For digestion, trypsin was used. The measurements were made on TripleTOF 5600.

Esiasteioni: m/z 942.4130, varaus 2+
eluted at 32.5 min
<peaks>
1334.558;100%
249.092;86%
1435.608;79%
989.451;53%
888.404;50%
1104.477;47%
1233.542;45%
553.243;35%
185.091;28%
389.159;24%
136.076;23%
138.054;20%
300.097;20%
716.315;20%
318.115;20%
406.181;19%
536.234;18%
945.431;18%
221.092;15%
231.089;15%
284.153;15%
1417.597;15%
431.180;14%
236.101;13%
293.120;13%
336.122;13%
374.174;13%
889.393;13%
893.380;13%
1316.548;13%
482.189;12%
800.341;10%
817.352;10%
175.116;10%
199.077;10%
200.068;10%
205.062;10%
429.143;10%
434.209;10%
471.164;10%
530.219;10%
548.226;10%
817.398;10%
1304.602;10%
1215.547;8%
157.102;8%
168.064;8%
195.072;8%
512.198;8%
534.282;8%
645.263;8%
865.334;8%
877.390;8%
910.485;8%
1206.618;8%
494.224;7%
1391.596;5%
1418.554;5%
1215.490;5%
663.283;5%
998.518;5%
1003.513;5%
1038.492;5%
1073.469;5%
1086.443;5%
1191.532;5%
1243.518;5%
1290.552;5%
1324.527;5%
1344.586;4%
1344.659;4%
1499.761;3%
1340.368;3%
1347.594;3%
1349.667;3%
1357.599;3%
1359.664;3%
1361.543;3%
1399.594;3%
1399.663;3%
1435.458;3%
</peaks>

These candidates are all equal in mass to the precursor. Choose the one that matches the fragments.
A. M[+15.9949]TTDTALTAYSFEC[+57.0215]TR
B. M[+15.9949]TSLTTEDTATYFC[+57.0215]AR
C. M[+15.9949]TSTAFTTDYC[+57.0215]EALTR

Answer: B

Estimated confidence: 0.99
Interpreted peaks: 175.116 (y1) | 406.181 (y3) | 716.315 (y5) | 817.352 (y6) | 888.404 (y7) | 989.451 (y8) | 1104.477 (y9) | 1233.542 (y10) | 1334.558 (y11) | 1435.608 (y12) | 249.092 (b2) | 336.122 (b3) | 389.159 (y3-NH3) | 536.234 (y4-NH3) | 800.341 (y6-NH3) | 1215.490 (y10-H2O) | 1316.548 (y11-H2O) | 1417.597 (y12-H2O) | 185.091 (b2-CH4SO) | 318.115 (b3-H2O) | 221.092 (a2) | 136.076 (immonium Y)